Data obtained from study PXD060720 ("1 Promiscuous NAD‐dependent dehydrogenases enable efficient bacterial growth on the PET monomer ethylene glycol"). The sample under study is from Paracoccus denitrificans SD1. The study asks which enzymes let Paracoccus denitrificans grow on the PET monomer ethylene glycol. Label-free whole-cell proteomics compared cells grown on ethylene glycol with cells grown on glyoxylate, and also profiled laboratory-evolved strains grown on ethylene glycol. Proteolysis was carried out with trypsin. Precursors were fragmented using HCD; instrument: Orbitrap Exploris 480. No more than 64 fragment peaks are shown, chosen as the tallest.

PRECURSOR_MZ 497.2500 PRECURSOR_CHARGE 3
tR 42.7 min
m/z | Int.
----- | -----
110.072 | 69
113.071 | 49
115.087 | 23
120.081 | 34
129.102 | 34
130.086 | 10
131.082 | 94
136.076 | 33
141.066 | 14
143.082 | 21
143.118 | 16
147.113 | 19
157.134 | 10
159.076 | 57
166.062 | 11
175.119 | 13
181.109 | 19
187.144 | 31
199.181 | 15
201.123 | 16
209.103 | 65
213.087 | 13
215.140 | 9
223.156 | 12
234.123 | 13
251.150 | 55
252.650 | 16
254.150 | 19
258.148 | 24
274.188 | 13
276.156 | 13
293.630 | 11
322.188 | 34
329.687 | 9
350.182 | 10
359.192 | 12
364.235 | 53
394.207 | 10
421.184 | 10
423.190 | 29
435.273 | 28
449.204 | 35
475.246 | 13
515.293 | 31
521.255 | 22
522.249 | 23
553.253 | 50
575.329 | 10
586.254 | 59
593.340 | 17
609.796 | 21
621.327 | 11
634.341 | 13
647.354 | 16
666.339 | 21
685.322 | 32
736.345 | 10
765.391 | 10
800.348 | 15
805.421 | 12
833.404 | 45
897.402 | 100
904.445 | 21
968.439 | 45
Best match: GTLLHAPDVYM(+15.99)EK (prob. 99%)
Mods: oxidation on M11 | Elemental formula: C66H104N16O21S | Precursor error: -0.1 ppm | Matched intensity: 79% | Bond coverage: 11 of 12 | Protein: Fructose-1,6-bisphosphatase (Pden_1876, A1B377) | Protein positions: 117-129 | Order not shown by the fragments: G1-T2
Peaks accounted for:
110.072,Imm-H
129.102,y1-H2O+
130.086,y1-NH3+
131.082,a2+
136.076,Imm-Y
141.066,b2-H2O+
147.113,y1+
159.076,b2+
181.109,internal HA-CO
187.144,internal TL-CO
209.103,internal HA
213.087,internal PD
215.140,internal TL
223.156,internal LH-CO
251.150,internal LH
252.650,b5-H2O++
254.150,b3-H2O+
258.148,y2-H2O+
276.156,y2+
293.630,y4++
322.188,internal LHA
359.192,y3-CH4SO+
364.235,internal LLH
394.207,b8-H2O++
421.184,internal HAPD
423.190,y3+
435.273,internal LLHA
449.204,y7++
521.255,y9-CH4SO++
553.253,y9++
575.329,b6-H2O+
586.254,y4+
593.340,b6+
609.796,y10++
621.327,y5-CH4SO+
634.341,y11-CH4SO++
666.339,y11++
685.322,y5+
800.348,y6+
805.421,b8+
833.404,y7-CH4SO+
897.402,y7+
904.445,y8-CH4SO+
968.439,y8+